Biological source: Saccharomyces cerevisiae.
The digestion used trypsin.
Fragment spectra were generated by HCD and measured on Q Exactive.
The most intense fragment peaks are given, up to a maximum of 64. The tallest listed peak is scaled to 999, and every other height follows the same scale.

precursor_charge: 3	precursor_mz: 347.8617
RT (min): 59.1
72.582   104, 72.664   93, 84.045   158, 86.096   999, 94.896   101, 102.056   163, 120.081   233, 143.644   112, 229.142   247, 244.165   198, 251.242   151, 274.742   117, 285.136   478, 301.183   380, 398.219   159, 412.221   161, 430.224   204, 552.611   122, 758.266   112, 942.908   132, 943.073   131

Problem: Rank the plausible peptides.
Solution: FHLTIEGPK
Confidence: 0.99

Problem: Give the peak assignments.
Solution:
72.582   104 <unknown>, 72.664   93 <unknown>, 84.045   158 <immonium E-H2O>, 86.096   999 <immonium L/I>, 94.896   101 <unknown>, 102.056   163 <immonium E>, 120.081   233 <immonium F>, 143.644   112 <unknown>, 229.142   247 <unknown>, 244.165   198 <y2>, 251.242   151 <unknown>, 274.742   117 <unknown>, 285.136   478 <b2>, 301.183   380 <y3>, 398.219   159 <b3>, 412.221   161 <y4-H2O>, 430.224   204 <y4>, 552.611   122 <unknown>, 758.266   112 <unknown>, 942.908   132 <unknown>, 943.073   131 <unknown>

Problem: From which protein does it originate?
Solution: V-type proton ATPase catalytic subunit A (VMA1, P17255), residues 481 to 489.

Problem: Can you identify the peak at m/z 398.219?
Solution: m/z 398.219 corresponds to b3, i.e. the first 3 residues (FHL), charge 1+.

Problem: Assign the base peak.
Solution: The peak at m/z 86.096 is immonium L/I: the immonium ion of leucine or isoleucine.

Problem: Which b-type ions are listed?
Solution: b2 and b3.